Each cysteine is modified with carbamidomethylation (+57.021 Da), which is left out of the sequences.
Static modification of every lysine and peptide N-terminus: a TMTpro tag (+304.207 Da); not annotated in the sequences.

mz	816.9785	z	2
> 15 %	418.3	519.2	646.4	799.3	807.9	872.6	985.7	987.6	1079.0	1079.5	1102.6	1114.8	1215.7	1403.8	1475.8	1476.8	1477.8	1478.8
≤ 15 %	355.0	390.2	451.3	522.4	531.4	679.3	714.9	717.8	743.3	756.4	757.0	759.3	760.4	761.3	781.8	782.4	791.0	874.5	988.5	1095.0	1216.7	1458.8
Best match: ILDLLLEQSER (99%)
Modified residues: only the fixed ones; Chemical formula: C66[13C]7H126N16[15N]2O23; Theoretical neutral mass: 1631.9419 Da; Error: +0.3 ppm; Share of listed intensity explained: 48%; Protein match: ATP-dependent Clp protease ATP-binding subunit ClpA (KY5_7762c, A0A291QLR8); Position in protein: 740-750; Organism: Streptomyces formicae; Observed mass: 1631.942 Da; Residues whose order the peaks leave open: Q8-E10
Peak assignments:
390.2: a1
418.3: b1
519.2: y4
531.4: b2
646.4: b3
743.3: y6-H2O
807.9: parent-H2O++
872.6: b5
874.5: y7
985.7: b6
987.6: y8
988.5: y8 iso1
1102.6: y9
1114.8: b7
1215.7: y10
1216.7: y10 iso1
1458.8: b10

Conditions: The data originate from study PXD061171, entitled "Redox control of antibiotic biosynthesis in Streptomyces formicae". The specimen is from Streptomyces formicae. Recorded for this sample: material: whole-cell biomass; medium: SFM agar; time: 5 days growth. Proteins were proteolysed with trypsin. The measurements used Orbitrap Eclipse as the mass spectrometer and CID for fragmentation. Expect fragment mass errors of up to 0.5 m/z.